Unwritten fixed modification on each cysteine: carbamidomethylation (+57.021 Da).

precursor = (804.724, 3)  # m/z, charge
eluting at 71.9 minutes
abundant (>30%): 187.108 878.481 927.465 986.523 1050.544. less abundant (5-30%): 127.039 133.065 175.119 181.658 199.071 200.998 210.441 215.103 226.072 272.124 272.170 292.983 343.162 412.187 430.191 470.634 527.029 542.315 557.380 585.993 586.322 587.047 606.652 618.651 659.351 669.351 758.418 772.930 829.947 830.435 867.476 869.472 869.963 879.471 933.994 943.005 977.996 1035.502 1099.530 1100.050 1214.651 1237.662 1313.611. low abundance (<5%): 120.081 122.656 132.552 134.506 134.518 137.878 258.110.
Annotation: 175.119 y1, 272.170 y2, 542.315 y5, 867.476 y8, 1237.662 y11, 927.465 y17^2+, 1035.502 y19^2+, 1099.530 y21^2+, 215.103 b2, 272.124 b3, 343.162 b4, 430.191 b5, 829.947 y16-H3PO4^2+, 878.481 y17-H3PO4^2+, 943.005 y18-H3PO4^2+, 986.523 y19-H3PO4^2+, 1050.544 y21-H3PO4^2+, 412.187 b5-H2O, 187.108 a2, 258.110 internal-QE
Likeliest peptide: DVGASEPPVAAT[+79.9663]QEIPIDGGRPR
Reliability: 90%
Mods: phosphorylation on T12
Chemical formula: C99H163N30O38P
Theoretical neutral mass: 2411.1482 Da
Explained intensity: 59%
Backbone bonds with an ion: 10 of 22
Source protein: Putative gluconeogenesis factor (Rv1422, P9WMU5)
Position in protein: 314-336

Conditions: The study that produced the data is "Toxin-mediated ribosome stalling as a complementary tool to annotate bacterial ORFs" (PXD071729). The sample is from Mycobacterium tuberculosis H37Rv. Digest: trypsin. Spectrometer: Orbitrap Eclipse.